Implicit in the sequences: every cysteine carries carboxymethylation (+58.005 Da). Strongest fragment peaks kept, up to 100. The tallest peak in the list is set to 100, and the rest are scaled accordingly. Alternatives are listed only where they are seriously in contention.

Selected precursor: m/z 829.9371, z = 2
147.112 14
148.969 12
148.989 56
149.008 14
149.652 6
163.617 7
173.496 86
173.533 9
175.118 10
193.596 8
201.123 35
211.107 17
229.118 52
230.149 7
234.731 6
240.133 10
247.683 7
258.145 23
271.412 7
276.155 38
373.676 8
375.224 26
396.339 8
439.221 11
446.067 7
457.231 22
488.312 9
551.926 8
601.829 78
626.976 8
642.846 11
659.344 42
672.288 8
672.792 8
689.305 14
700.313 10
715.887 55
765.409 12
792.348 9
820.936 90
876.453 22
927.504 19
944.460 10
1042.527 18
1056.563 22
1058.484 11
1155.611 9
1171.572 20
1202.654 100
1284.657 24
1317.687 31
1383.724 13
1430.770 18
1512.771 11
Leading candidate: EVIDPTKCNLLVEK, 0.99
Calculated mass: 1657.8597 Da
Bond coverage: 10 of 13
Observed mass: 1657.860 Da
Explained peaks: 147.112 = y1 | 276.155 = y2 | 375.224 = y3 | 488.312 = y4 | 876.453 = y7 | 1202.654 = y10 | 601.829 = y10(2+) | 1317.687 = y11 | 659.344 = y11(2+) | 1430.770 = y12 | 715.887 = y12(2+) | 765.409 = y13(2+) | 229.118 = b2 | 457.231 = b4 | 1058.484 = b9 | 1171.572 = b10 | 1284.657 = b11 | 1383.724 = b12 | 1512.771 = b13 | 258.145 = y2-18 | 211.107 = b2-18 | 439.221 = b4-18 | 201.123 = a2 | 820.936 = p-18(2+) | 230.149 = internal-TK

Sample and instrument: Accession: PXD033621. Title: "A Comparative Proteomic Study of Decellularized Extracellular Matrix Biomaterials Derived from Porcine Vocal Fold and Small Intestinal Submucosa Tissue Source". Source organism: Sus scrofa. Experimental condition: material: vocal fold; treatment: native (not decellularized). Enzyme: trypsin. Which instrument? Orbitrap Fusion.